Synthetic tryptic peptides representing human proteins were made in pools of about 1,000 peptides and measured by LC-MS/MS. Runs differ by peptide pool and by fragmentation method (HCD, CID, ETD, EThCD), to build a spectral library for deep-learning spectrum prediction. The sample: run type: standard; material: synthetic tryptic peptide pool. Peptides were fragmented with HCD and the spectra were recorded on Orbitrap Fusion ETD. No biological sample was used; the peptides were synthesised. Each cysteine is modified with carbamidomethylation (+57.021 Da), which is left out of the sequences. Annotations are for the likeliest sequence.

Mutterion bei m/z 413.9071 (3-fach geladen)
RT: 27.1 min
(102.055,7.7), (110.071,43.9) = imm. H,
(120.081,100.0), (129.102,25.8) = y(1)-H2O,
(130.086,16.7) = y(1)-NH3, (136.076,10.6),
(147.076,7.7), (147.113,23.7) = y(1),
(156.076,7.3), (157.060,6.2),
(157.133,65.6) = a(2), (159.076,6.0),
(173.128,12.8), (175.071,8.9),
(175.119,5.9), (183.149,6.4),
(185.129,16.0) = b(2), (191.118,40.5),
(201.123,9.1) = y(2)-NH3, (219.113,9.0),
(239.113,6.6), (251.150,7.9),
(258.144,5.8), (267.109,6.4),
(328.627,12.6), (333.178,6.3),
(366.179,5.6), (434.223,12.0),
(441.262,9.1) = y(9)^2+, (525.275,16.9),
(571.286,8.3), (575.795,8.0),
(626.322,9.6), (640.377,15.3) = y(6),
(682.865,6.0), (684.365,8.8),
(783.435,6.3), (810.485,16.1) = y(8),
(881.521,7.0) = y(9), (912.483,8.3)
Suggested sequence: AISSAGLTHALAK - 90%
Chemical formula: C54H94N16O17 | Precursor mass error: +1.0 ppm | Intensity explained: 41% | Bonds covered: 5 of 12 | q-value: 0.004 | Stretches of unproven order: A1-I2, G6-L7, T8-A12